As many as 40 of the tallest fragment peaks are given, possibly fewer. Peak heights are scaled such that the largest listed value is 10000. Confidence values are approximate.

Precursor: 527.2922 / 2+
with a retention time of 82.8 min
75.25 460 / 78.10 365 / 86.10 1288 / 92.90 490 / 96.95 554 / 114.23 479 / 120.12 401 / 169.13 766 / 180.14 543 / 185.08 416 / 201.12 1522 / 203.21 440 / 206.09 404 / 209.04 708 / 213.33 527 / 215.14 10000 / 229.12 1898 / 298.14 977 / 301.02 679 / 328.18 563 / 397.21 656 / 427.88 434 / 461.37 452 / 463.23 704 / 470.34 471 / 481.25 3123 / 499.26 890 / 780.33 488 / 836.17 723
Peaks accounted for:
| m/z | ion |
|---|---|
| 215.14 | y2+ +PV |
| 229.12 | b2+ +DL |
| 328.18 | b3+ +V |
| 201.12 | a2+ |
| 86.10 | L/I immonium |
Call: DLVESVPVPV
Confidence: 90%
PTMs: none; Formula: C48H80N10O16; Calculated monoisotopic mass: 1052.5754 Da; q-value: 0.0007; Protein: AAA+ ATPase domain-containing protein (NITMOv2_0260, A0A0K2G752); Taxon: Nitrospira moscoviensis; Neutral mass: 1052.570 Da; Stretches of unproven order: D1-L2, E4-V8, P9-V10

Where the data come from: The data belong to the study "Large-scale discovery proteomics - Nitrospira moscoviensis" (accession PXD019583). The material is from Nitrospira moscoviensis. The sample: run type: fraction series; strain: M-1; genome: NZ_CP011801.1; material: cells; medium: NOB mineral salts medium with nitrite; setting: membrane bioreactor, steady state; extract: soluble protein fraction, high pH reversed-phase fractionated; fraction: high pH fraction 2. The proteins had been digested by trypsin. Instrument = Q Exactive.